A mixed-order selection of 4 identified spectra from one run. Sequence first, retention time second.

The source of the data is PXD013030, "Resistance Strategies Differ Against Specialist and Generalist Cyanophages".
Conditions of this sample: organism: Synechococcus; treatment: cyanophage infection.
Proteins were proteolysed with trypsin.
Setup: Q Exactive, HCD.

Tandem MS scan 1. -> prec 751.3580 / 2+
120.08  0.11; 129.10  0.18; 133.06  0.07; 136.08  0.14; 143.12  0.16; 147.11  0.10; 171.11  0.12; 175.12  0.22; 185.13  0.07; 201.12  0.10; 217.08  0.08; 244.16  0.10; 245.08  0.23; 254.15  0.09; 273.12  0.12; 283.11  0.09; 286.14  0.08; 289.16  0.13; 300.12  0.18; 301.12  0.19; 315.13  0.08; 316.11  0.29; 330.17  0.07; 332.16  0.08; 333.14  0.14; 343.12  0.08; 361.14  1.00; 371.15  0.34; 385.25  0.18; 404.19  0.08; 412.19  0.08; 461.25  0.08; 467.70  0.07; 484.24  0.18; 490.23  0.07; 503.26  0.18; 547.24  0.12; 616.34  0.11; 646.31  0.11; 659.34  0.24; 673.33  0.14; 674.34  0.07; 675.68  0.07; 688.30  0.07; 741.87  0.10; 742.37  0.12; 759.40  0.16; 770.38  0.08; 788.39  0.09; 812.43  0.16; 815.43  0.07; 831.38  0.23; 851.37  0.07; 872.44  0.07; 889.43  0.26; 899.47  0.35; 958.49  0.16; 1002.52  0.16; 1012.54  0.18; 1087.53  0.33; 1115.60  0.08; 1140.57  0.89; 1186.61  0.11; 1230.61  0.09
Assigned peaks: y1 at 175.12, y2 at 289.16, y3 at 404.19, y4 at 503.26, y5 at 616.34, y8 at 958.49, y9 at 1087.53, y10 at 1186.61, b2 at 245.08, b3 at 316.11, a2 at 217.08
Leading candidate: N[Deamidated]EAVENDLIVDNR
Est. probability: 0.98
RT: 144.5 min

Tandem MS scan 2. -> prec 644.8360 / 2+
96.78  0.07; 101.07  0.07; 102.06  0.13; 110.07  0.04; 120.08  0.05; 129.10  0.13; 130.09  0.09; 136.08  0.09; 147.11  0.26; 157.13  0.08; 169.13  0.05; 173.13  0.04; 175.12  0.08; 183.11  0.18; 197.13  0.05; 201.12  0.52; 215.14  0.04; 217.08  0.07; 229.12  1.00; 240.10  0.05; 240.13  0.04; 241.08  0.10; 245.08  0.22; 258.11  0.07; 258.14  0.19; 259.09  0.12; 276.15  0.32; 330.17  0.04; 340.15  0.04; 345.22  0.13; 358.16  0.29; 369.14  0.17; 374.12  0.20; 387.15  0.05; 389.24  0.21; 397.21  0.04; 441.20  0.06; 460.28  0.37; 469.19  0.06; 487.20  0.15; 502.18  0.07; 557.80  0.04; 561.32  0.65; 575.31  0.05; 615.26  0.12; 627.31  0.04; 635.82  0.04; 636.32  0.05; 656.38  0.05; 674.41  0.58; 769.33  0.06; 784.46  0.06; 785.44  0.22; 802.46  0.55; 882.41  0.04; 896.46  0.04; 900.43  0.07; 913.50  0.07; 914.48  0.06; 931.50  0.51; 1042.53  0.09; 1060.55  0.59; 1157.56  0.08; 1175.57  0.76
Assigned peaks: y1 at 147.11, y2 at 276.15, y3 at 389.24, y4 at 460.28, y5 at 561.32, y6 at 674.41, y7 at 802.46, y8 at 931.50, y9 at 1060.55, y10 at 1175.57, b2 at 229.12, b3 at 358.16, b4 at 487.20, b5 at 615.26, b8 at 900.43, y1-18 at 129.10, y1-17 at 130.09, y2-18 at 258.14, y7-17 at 785.44, y8-18 at 913.50, y8-17 at 914.48, y9-18 at 1042.53, y10-18 at 1157.56, b3-18 at 340.15, b4-18 at 469.19, b8-18 at 882.41, a2 at 201.12, a3 at 330.17, parent-18^2 at 635.82, parent-17^2 at 636.32, internal-LT-18 at 197.13, internal-LT at 215.14, internal-N[Deamidated]E-28 at 217.08, internal-EQ-18 at 240.10, internal-EE-18 at 241.08, internal-N[Deamidated]E at 245.08, internal-EQ at 258.11, internal-EE at 259.09, internal-EEQ-18 at 369.14, internal-N[Deamidated]EE at 374.12, internal-EEQ at 387.15, internal-N[Deamidated]EEQ at 502.18, imm(Q) at 101.07, imm(E) at 102.06
Leading candidate: IN[Deamidated]EEQLTAIEK
Est. probability: 0.99
RT: 138.5 min

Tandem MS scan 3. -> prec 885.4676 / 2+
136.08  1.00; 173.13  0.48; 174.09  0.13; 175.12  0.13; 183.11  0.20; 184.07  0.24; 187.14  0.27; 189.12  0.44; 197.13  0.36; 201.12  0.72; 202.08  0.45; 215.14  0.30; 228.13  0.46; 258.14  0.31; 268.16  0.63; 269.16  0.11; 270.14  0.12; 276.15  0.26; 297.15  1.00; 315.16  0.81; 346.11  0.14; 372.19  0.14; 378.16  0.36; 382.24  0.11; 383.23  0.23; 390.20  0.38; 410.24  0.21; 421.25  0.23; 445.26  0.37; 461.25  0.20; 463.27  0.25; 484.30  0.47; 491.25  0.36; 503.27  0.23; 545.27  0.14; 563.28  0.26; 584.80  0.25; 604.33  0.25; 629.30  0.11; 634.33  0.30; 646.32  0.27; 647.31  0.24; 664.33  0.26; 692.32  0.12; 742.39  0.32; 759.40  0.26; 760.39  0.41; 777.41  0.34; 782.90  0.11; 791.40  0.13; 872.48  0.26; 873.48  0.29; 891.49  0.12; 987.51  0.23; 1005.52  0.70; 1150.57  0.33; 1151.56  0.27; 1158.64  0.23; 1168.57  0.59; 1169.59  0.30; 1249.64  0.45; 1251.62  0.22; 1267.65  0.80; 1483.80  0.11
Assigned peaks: y2 at 189.12, y3 at 276.15, y4 at 390.20, y5 at 503.27, b2 at 215.14, b5 at 563.28, b6 at 664.33, b7 at 777.41, b9 at 1005.52, b10 at 1168.57, b11 at 1267.65, y3-18 at 258.14, y4-18 at 372.19, b2-18 at 197.13, b3-18 at 268.16, b5-18 at 545.27, b6-18 at 646.32, b6-17 at 647.31, b7-18 at 759.40, b7-17 at 760.39, b8-18 at 872.48, b9-18 at 987.51, b10-18 at 1150.57, b10-17 at 1151.56, b11-18 at 1249.64, a2 at 187.14, internal-SL-28 at 173.13, internal-NS-28 at 174.09, internal-SL-18 at 183.11, internal-NS-18 at 184.07, internal-SL at 201.12, internal-NS at 202.08, internal-IN at 228.13, internal-INS-18 at 297.15, internal-INS at 315.16, internal-DYV at 378.16, internal-LDYV at 491.25, imm(Y) at 136.08
Leading candidate: LTAYNTLLDYVINSLG
Est. probability: 0.99
RT: 231.3 min

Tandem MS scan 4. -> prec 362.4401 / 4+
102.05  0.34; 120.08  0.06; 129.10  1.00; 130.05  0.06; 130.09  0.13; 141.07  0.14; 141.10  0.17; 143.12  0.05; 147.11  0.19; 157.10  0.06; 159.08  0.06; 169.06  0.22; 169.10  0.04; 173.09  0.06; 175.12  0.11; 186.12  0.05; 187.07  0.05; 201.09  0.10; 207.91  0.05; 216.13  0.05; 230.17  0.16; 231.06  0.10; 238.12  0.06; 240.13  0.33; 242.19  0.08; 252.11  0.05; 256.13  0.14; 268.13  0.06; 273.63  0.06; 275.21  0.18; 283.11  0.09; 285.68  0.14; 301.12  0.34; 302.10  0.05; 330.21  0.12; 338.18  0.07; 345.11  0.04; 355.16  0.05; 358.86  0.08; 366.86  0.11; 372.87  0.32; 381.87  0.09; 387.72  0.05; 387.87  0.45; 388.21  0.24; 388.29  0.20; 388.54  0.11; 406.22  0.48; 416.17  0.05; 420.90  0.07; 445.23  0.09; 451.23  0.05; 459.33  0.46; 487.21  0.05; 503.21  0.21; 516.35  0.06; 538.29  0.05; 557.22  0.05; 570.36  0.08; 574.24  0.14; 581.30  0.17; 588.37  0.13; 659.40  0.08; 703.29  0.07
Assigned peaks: y1 at 147.11, y2 at 275.21, y3 at 388.29, y4 at 459.33, y4^2 at 230.17, y5 at 588.37, y6 at 659.40, y6^2 at 330.21, y7^2 at 387.72, y8^2 at 445.23, y9^3 at 358.86, y10^2 at 581.30, y10^3 at 387.87, y11^3 at 420.90, b2 at 187.07, y1-18 at 129.10, y1-17 at 130.09, y5-18 at 570.36, y5-18^2 at 285.68, b2-18 at 169.06, b3-18 at 268.13, b4-18 at 355.16, a1 at 102.05, a2 at 159.08, internal-DDA at 302.10, internal-K[Carbamidomethyl]DD at 416.17, internal-K[Carbamidomethyl]DDA at 487.21, internal-SK[Carbamidomethyl]DD at 503.21
Leading candidate: EGVSK[Carbamidomethyl]DDAEALKK
Est. probability: 0.85
RT: 64.2 min